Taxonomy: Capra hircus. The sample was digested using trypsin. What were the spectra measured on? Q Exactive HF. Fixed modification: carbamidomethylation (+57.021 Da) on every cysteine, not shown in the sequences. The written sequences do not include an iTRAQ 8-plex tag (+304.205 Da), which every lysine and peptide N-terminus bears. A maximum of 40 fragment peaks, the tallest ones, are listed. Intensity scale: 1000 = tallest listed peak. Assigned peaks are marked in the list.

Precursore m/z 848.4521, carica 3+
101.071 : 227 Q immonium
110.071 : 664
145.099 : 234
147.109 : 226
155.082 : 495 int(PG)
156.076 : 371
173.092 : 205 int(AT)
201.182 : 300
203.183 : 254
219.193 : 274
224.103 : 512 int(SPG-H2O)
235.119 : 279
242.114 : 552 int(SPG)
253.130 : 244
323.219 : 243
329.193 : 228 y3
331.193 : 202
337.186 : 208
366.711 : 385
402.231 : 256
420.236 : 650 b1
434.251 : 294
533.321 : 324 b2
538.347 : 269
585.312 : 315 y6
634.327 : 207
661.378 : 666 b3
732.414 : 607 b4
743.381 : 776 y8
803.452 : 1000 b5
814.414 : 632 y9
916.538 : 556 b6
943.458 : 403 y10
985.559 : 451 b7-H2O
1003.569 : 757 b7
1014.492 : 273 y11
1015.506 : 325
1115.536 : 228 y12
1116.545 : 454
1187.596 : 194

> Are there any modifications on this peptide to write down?
No modifications to list.

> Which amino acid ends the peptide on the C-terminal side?
Residue: arginine (R).

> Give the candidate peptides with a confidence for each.
DLQAALSPGSLATAEAGTGAQGPR (prob. 0.99)